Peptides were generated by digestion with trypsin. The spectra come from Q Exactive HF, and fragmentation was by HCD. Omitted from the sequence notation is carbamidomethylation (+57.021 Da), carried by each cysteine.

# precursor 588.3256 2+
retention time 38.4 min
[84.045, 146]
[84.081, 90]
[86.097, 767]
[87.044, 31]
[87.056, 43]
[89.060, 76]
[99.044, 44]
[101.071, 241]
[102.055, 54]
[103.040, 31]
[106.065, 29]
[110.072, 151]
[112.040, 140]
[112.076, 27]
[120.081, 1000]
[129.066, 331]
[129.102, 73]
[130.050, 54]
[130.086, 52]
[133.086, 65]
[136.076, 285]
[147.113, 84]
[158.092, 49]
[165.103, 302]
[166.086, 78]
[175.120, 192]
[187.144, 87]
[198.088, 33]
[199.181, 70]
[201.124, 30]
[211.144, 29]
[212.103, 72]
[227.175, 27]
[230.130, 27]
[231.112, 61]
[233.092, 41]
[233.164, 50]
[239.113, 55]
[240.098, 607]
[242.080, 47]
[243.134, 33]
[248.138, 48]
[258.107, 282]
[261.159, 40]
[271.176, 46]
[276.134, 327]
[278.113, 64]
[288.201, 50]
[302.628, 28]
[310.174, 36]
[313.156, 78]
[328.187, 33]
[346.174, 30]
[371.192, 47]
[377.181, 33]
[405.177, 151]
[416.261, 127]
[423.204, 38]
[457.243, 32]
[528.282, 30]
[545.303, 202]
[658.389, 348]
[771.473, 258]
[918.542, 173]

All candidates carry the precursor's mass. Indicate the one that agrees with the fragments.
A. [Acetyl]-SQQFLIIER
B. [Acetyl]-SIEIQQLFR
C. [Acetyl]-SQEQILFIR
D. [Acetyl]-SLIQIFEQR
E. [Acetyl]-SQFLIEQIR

E
The b and y ion matches total 4 for A, 3 for B, 5 for C, 3 for D and 10 for E.

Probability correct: 99%
Marked peaks: imm. F 120.081 | imm. L/I 86.097 | b(2)-H2O 240.098 | y(5) 658.389 | int. QF 276.134 | b(2) 258.107 | y(6) 771.473 | imm. Q 101.071 | y(4) 545.303 | y(1) 175.120 | y(7) 918.542 | b(3) 405.177 | imm. E-H2O 84.045 | y(3) 416.261 | int. LI-CO 199.181 | b(1) 130.050 | a(1) 102.055 | y(2) 288.201 | int. FL-CO 233.164 | y(1)-NH3 158.092 | int. QF-CO 248.138 | int. IEQ 371.192 | y(2)-NH3 271.176 | int. FL 261.159 | a(3) 377.181 | int. IE 243.134 | y(4)-NH3 528.282 | int. LI 227.175